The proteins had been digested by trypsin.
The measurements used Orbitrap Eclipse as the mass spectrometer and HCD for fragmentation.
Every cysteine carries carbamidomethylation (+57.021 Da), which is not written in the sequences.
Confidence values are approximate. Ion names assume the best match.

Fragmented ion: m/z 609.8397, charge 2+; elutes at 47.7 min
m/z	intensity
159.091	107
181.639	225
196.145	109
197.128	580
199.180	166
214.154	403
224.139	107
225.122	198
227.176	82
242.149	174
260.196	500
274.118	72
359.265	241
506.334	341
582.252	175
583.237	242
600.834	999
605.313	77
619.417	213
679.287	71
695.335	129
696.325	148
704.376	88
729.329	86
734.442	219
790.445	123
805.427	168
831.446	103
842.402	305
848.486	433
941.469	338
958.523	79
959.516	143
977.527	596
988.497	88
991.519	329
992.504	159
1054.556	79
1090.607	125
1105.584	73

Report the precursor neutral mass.
A neutral mass of 1217.665 Da follows from (m/z − 1.00728) × 2.

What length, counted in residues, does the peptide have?
10 residues.

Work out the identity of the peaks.
ion	m/z
y2	260.20
y3	359.27
y4	506.33
y5	619.42
y6	734.44
y7	848.49
y8	977.53
y9	1090.61
b2	242.15
y8-18	959.52
b2-18	224.14
b2-17	225.12
b5-18	582.25
b5-17	583.24
b6-18	695.34
b6-17	696.33
b7-18	842.40
b8-18	941.47
b9-18	1054.56
a2	214.15
precursor-18^2	600.83

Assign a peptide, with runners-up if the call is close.
1. QLENDLFVIK	99%